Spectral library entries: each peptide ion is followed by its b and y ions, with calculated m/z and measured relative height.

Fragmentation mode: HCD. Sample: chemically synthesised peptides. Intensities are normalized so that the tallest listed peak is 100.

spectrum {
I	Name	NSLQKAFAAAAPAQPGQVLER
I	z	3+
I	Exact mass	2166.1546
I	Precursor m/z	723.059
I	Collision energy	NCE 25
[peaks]
m=175.119 i=7 [y1+]
m=202.082 i=2 [b2+]
m=315.166 i=5 [b3+]
m=399.727 i=22 [y7++]
m=430.735 i=4 [b8++]
m=443.225 i=4 [b4+]
m=463.756 i=8 [y8++]
m=466.253 i=28 [b9++]
m=501.772 i=37 [b10++]
m=537.291 i=14 [b11++]
m=547.801 i=85 [y10++]
m=583.320 i=11 [y11++]
m=585.817 i=3 [b12++]
m=642.357 i=6 [b6+]
m=789.425 i=3 [b7+]
m=798.447 i=100 [y7+]
m=926.505 i=17 [y8+]
m=931.500 i=9 [b9+]
m=932.507 i=5 [b19++]
m=997.543 i=10 [y9+]
m=1002.537 i=13 [b10+]
m=1073.574 i=49 [b11+]
m=1094.595 i=63 [y10+]
}

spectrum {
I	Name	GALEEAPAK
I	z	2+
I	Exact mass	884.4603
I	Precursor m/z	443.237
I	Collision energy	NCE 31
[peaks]
m=129.066 i=12 [b2+]
m=147.113 i=17 [y1+]
m=218.150 i=5 [y2+]
m=242.150 i=12 [b3+]
m=315.203 i=29 [y3+]
m=379.208 i=11 [y7++]
m=386.240 i=17 [y4+]
m=515.282 i=33 [y5+]
m=571.272 i=3 [b6+]
m=644.325 i=100 [y6+]
m=757.409 i=51 [y7+]
}

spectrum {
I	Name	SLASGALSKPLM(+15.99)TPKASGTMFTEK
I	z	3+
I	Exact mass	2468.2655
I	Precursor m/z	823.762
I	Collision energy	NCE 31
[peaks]
m=147.113 i=24 [y1+]
m=201.123 i=100 [b2+]
m=272.160 i=40 [b3+]
m=276.155 i=10 [y2+]
m=377.203 i=21 [y3+]
m=416.214 i=15 [b5+]
m=487.251 i=29 [b6+]
m=598.803 i=31 [y11++]
m=813.381 i=13 [y7+]
m=827.913 i=61 [y15++]
m=891.960 i=33 [y16++]
m=971.450 i=21 [y9+]
m=992.018 i=44 [y18++]
m=1027.537 i=27 [y19++]
m=1056.047 i=27 [y20++]
m=1099.563 i=36 [y21++]
m=1135.082 i=44 [y22++]
m=1196.598 i=20 [y11+]
}